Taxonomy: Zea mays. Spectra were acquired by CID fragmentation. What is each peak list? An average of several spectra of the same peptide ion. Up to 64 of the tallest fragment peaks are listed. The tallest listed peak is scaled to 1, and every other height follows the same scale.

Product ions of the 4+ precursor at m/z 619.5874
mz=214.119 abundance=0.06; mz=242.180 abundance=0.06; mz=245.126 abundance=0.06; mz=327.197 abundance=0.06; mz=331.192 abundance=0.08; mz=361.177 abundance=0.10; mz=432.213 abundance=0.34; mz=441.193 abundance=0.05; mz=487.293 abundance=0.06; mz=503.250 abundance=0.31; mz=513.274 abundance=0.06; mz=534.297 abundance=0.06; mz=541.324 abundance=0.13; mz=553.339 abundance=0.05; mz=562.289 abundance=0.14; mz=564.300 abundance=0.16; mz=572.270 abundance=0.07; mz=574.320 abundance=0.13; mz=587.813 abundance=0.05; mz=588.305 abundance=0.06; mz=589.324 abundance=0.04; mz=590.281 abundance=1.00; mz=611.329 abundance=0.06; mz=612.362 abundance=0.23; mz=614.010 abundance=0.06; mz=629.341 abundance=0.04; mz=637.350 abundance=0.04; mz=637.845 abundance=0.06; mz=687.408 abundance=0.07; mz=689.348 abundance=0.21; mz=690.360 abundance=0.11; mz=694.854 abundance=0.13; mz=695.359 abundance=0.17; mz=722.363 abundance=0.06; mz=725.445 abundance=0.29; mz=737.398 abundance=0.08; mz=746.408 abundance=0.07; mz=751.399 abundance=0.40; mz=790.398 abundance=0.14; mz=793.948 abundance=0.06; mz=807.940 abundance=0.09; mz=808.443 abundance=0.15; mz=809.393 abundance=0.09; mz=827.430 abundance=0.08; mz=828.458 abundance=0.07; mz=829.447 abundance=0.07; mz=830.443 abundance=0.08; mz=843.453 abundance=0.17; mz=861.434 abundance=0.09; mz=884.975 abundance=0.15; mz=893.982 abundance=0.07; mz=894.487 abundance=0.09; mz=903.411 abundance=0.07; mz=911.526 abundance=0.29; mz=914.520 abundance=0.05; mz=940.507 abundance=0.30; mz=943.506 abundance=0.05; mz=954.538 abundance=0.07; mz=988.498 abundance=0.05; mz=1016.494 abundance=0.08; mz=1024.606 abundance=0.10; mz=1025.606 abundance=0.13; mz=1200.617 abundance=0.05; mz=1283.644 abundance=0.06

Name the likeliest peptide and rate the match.
IMLKPLEDPHVDLIATVSAAADR
Posterior probability: 99%

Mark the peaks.
361.177 (y3), 432.213 (y4), 503.250 (y5), 590.281 (y6), 689.348 (y7), 790.398 (y8), 861.434 (y9), 245.126 (b2), 940.507 (b8), 587.813 (b10²⁺), 637.350 (b11²⁺), 694.854 (b12²⁺), 751.399 (b13²⁺), 807.940 (b14²⁺), 843.453 (b15²⁺), 893.982 (b16²⁺), 943.506 (b17²⁺), 629.341 (b17³⁺), 572.270 (y6-H2O), 808.443 (b7-NH3), 884.975 (b16-H2O²⁺), 214.119 (internal AAA), 242.180 (internal LK), 562.289 (internal PHVDL), 588.305 (b10²⁺ M+1), 637.845 (b11²⁺ M+1), 690.360 (y7 M+1), 695.359 (b12²⁺ M+1), 894.487 (b16²⁺ M+1)

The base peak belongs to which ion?
The peak at m/z 590.281 is the ion y6, which here means the last 6 residues (SAAADR), charge 1+.

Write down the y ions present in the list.
y3, y4, y5, y6, y7, y8 and y9.

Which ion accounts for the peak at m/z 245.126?
At m/z 245.126 the ion is b2, which denotes the first 2 residues (IM), charge 1+.

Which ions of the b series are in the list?
b2, b8, b10, b11, b12, b13, b14, b15, b16 and b17.